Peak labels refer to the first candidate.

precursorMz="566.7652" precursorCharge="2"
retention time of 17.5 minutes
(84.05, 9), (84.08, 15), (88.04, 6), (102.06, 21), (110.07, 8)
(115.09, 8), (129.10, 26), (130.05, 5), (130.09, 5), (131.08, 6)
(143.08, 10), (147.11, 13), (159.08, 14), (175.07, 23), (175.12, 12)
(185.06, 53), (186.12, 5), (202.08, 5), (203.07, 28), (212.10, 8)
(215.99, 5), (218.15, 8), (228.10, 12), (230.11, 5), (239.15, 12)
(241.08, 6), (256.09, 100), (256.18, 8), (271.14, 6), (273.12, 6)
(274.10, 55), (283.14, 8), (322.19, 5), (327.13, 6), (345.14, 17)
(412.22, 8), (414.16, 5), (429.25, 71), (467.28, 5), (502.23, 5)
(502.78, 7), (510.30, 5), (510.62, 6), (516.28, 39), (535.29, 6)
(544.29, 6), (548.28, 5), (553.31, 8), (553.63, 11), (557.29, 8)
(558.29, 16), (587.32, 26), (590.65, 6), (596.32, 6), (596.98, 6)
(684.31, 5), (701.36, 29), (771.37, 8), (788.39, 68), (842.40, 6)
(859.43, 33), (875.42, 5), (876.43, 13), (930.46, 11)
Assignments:
147.11	y1
218.15	y2
429.25	y4
516.28	y5
587.32	y6
701.36	y7
788.39	y8
859.43	y9
930.46	y10
203.07	b2
274.10	b3
345.14	b4
129.10	y1-H2O
130.09	y1-NH3
412.22	y4-NH3
771.37	y8-NH3
842.40	y9-NH3
185.06	b2-H2O
256.09	b3-H2O
327.13	b4-H2O
414.16	b5-H2O
88.04	a1
175.07	a2
115.09	internal-AA-CO
131.08	internal-SA-CO
143.08	internal-AA
159.08	internal-SA
202.08	internal-SN
212.10	internal-PN
230.11	internal-SAA
273.12	internal-ASN
283.14	internal-PNA
84.08	Imm-K-NH3
Best candidate: DSAASNASPNAK
P(correct): 99%
PTMs: none | Chemical formula: C44H73N15O20 | Mass error: +0.2 ppm | Intensity explained: 75% | Bonds covered: 9 of 11 | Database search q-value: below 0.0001 | From protein: Uncharacterized protein (Esi_0281_0046, D8LK79) | Species: Ectocarpus siliculosus | Order not fixed by the main ion series: D1-S2, P9-N10

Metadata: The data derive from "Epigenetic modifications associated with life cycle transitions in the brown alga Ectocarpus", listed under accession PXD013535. The sample was prepared from Ectocarpus siliculosus. The sample: strain: Ec32; material: histones from isolated nuclei; extract: acid-extracted histones, SDS-PAGE gel band, protease digest. Protein cleavage by trypsin. Instrument and fragmentation method: Q Exactive HF-X, HCD.